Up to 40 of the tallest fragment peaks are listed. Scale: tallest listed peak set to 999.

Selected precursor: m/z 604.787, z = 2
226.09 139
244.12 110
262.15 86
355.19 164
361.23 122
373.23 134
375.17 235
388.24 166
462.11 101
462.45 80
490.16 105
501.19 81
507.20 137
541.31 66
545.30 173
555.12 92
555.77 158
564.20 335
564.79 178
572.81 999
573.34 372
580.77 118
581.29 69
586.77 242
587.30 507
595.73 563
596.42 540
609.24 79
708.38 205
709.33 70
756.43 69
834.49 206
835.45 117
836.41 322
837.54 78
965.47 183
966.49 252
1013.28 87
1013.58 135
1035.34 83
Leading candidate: [Formyl]-SKEQVM[Oxidation]TWR [85%]
PTMs: formylation on the N-terminus and oxidation on M6
Monoisotopic mass: 1207.5656 Da
Share of listed intensity explained: 28%
Neutral mass: 1207.559 Da
Residues whose order the peaks leave open: S1-K2, M6-T7, W8-R9
Labelled peaks: {"b2-H2O+": 226.09, "b2+": 244.12, "b3-H2O+": 355.19, "y2+": 361.23, "b3+": 373.23, "b4+": 501.19, "p-H2O++": 595.73, "y4+": 609.24, "y5+": 708.38, "y5+ isotope": 709.33, "y6+": 836.41, "y6+ isotope": 837.54, "y7+": 965.47}

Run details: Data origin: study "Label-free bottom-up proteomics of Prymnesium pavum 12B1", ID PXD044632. Sample source (organism): Prymnesium parvum. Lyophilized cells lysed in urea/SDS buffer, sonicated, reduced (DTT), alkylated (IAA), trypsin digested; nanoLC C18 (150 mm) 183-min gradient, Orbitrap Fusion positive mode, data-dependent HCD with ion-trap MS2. Sample conditions: strain: 12B1; material: lyophilized cell pellet; extract: tryptic peptides (urea/SDS lysate). The enzyme used for digestion was trypsin. The mass spectrometer used was Orbitrap Fusion, with CID as the fragmentation method. Fragment tolerance: 0.5 m/z.